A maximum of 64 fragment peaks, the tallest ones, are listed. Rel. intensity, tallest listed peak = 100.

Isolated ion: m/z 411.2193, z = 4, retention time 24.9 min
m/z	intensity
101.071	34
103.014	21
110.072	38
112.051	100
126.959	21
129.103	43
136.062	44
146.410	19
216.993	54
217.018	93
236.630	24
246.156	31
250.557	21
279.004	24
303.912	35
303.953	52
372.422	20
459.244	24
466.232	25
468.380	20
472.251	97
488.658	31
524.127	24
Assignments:
* 101.071 = immonium Q
* 129.103 = b2++
* 236.630 = y4++
* 246.156 = y2
* 472.251 = y4
Proposed peptides:
1. KKEPAISSQNSPEAR 0.60
Observed mass: 1640.848 Da

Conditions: The sample was prepared from Mus musculus. Sample conditions: genotype: wild type; health: healthy. Digestion: trypsin. Fragmentation by HCD; spectra measured on Q Exactive HF-X.